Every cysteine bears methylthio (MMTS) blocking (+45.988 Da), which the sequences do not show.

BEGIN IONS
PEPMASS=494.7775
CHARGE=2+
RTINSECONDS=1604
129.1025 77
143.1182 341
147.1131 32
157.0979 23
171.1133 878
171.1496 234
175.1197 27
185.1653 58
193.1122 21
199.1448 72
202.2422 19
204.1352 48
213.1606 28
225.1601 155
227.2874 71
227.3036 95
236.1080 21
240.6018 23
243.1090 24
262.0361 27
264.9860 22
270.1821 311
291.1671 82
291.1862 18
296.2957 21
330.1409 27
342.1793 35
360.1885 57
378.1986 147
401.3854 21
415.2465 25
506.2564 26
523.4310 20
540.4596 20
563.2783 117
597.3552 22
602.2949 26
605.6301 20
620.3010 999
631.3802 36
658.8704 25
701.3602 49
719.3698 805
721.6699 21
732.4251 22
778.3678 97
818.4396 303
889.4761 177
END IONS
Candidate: VAVVGGQSSGK 0.90
Explained intensity: 84%
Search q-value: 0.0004
Specificity: one end was not made by the enzyme
Peak labels: {"620.30": "y7", "171.11": "b2", "719.37": "y8", "143.12": "a2", "270.18": "b3", "818.44": "y9", "171.15": "internal VV-28", "889.48": "y10", "378.20": "y4", "563.28": "y6", "291.17": "y3", "129.10": "y1-18", "199.14": "internal VV", "360.19": "y8(2+)", "701.36": "y8-18", "204.14": "y2", "342.18": "internal VGGQ", "147.11": "y1", "330.14": "internal GGQS", "506.26": "y5", "602.29": "y7-18", "243.11": "internal GGQ", "157.10": "internal VG"}

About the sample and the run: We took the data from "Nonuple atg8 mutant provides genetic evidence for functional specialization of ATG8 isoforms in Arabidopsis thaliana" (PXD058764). Source species: Arabidopsis thaliana. Sample conditions: strain: Col-0; material: seedlings, 7-day-old; extract: streptavidin pull-down of biotinylated proteins, on-bead trypsin digest. Proteins were proteolysed with trypsin. The measurements used Orbitrap Exploris 480 as the mass spectrometer and HCD for fragmentation.